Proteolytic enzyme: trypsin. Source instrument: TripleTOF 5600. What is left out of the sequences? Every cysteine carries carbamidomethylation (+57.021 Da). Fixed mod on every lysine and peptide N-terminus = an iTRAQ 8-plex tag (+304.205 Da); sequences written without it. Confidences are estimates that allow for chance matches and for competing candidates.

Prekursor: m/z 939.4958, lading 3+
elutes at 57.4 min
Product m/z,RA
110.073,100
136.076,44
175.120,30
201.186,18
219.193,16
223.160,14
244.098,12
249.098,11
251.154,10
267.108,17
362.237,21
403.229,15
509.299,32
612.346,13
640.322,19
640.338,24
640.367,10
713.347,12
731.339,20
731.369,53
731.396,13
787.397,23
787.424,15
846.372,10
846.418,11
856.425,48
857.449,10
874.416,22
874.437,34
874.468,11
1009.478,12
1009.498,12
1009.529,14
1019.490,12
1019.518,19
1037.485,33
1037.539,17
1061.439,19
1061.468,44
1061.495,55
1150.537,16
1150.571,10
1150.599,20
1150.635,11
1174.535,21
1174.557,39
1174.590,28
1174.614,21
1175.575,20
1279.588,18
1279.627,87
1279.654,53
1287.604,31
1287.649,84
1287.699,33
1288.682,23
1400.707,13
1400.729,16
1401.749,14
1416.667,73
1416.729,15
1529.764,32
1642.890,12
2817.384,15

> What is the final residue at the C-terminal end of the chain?
Arginine (R).

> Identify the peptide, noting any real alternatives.
GFMFSYLEHILLSQDQAEVER [near certain]

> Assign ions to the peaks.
{"175.12": "y(1)+", "403.23": "y(3)+", "731.37": "y(6)+", "1061.50": "y(9)+", "1174.56": "y(10)+", "1287.65": "y(11)+", "1400.73": "y(12)+", "362.24": "b(1)+", "509.30": "b(2)+", "640.34": "b(3)+", "787.42": "b(4)+", "874.44": "b(5)+", "1150.60": "b(7)+", "1279.63": "b(8)+", "1416.67": "b(9)+", "1529.76": "b(10)+", "1642.89": "b(11)+", "713.35": "y(6)-H2O+", "856.43": "b(5)-H2O+", "1019.49": "b(6)-H2O+", "612.35": "a(3)+", "249.10": "internal EH-H2O", "267.11": "internal EH", "110.07": "immonium H", "136.08": "immonium Y"}

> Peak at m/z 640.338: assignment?
The ion at m/z 640.338 is b(3)+, corresponding to the first 3 residues (GFM), charge 1+.

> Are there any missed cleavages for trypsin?
There are none.